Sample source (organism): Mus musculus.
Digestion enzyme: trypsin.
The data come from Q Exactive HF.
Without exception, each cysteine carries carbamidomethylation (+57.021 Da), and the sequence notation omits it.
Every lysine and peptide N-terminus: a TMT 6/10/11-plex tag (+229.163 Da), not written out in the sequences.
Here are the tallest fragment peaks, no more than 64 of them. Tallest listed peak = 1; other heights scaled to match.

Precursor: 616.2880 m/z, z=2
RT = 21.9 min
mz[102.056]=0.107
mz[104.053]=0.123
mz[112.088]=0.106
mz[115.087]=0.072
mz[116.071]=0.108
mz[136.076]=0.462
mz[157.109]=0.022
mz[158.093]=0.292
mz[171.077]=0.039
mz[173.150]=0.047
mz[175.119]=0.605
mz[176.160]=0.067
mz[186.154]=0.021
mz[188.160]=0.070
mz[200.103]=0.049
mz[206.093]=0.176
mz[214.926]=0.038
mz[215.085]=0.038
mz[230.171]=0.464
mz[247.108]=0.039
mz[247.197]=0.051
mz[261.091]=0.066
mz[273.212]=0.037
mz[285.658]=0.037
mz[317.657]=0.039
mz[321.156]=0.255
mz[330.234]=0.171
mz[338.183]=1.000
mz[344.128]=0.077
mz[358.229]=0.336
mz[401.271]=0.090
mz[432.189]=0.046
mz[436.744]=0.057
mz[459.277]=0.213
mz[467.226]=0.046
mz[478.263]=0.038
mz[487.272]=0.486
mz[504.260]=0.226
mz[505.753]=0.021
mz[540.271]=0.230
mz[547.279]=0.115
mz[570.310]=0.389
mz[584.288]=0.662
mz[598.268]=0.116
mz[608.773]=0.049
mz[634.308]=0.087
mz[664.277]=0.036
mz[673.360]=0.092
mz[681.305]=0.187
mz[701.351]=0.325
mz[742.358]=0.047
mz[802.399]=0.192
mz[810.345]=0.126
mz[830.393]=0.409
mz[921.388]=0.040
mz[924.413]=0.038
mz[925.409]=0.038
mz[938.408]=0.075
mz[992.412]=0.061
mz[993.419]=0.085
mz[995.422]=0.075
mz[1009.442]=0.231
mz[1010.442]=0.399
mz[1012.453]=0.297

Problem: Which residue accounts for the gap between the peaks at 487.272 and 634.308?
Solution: A gap of 147.036 fits methionine (M) with oxidation, residue mass 147.035.

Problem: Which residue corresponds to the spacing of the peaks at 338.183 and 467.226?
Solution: The peaks are 129.043 apart, matching glutamate (E) with residue mass 129.043.

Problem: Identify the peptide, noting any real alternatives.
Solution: QEM[Oxidation]MEYR
Confidence: secure, 99%

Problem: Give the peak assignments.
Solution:
ion	m/z
Imm-E	102.06
Imm-M	104.05
Imm-R-NH3	112.09
Imm-Y	136.08
y1-H2O	157.11
y1-NH3	158.09
y1	175.12
whole tag	230.17
y2-NH3	321.16
a1	330.23
y2	338.18
b1	358.23
a2	459.28
y3	467.23
b2	487.27
b3-CH4SO	570.31
prec-CH4SO++	584.29
y4	598.27
b3	634.31
y5-CH4SO	681.31
b4-CH4SO	701.35
y6-CH4SO	810.35
b5-CH4SO	830.39

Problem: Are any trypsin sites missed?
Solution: Missed sites: 0.

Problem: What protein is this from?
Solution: Desmin (Des, P31001), residues 318 to 324.

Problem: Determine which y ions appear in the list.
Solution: y1, y2, y3 and y4.